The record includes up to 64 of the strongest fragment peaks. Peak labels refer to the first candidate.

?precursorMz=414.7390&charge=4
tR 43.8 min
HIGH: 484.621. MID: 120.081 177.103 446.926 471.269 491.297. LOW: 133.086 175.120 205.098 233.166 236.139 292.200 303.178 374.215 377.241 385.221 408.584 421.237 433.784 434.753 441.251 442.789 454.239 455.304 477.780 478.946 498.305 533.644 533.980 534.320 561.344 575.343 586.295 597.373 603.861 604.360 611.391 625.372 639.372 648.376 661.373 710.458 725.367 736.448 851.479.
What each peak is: y1 = 175.12, y2 = 303.18, y3 = 374.22, y4 = 471.27, y4^2 = 236.14, y5 = 586.30, y7^2 = 421.24, y8^2 = 477.78, y9^2 = 534.32, y10^3 = 408.58, y11^3 = 446.93, y12^3 = 484.62, y13^3 = 533.64, b2 = 205.10, y4-17 = 454.24, y6-17 = 725.37, y10-17^2 = 603.86, y11-17^2 = 661.37, a2 = 177.10, int LDR = 385.22, int LDRL = 498.31, F immonium = 120.08, y13^3 iso1 = 533.98, y10-17^2 iso1 = 604.36
Peptide candidates:
1) GFLDRLLVRDPAQR - 99%
Modifications: none
Chemical formula: C73H122N24O20
Calculated mass: 1654.9267 Da
Precursor mass error: +0.1 ppm
Protein: Serine/threonine-protein kinase PAK 4 (PAK4, O96013)
Position in protein: 547-560

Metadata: This one is from Homo sapiens. Protein digestion was performed with trypsin. These are HCD spectra.